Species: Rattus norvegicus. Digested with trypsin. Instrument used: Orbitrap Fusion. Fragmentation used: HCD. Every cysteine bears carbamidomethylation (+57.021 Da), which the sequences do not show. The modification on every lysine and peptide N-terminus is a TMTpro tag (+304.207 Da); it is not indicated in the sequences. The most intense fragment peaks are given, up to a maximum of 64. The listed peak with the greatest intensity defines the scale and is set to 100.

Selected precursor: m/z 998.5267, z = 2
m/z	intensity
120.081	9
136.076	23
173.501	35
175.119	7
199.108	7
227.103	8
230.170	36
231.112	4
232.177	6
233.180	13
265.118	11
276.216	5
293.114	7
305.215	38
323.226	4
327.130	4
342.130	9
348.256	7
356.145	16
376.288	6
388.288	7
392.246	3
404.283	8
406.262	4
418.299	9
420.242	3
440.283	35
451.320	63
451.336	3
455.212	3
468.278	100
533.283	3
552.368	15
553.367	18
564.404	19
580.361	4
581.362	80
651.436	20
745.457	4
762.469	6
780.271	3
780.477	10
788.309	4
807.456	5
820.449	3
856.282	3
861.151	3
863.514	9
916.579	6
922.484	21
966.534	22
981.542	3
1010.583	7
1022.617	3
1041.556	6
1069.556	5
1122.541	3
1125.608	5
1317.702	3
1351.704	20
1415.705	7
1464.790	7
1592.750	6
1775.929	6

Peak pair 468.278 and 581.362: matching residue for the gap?
The observed gap, 113.084, agrees with the residue mass of leucine or isoleucine (L/I), 113.084.

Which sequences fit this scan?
{"YLPEDFM(+15.99)ESLK": "90%"}

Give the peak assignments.
468.28 b1, 581.36 b2, 451.32 y1, 305.22 tag ion, 440.28 a1, 136.08 Y immonium, 966.53 precursor-CH4SO++, 922.48 b5, 651.44 y3, 1351.70 y9-CH4SO, 564.40 y2, 553.37 a2, 780.48 y4, 120.08 F immonium, 863.51 y5-CH4SO, 342.13 PED internal, 227.10 PE internal, 1415.71 y9, 1464.79 y10-CH4SO, 199.11 PE-CO internal, 1010.58 y6-CH4SO, 1041.56 a6, 762.47 y4-H2O, 807.46 b4, 1125.61 y7-CH4SO, 1069.56 b6, 455.21 LPED internal

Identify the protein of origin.
Protein-tyrosine kinase 2-beta (Ptk2b, P70600), residues 135 to 145.

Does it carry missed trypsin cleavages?
Count: 0.

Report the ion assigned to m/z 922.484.
The peak at m/z 922.484 comes from b5, that is, the first 5 residues (YLPED), charge 1+.

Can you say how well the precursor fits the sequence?
The error is -6.6 ppm, given a calculated m/z of 998.5333.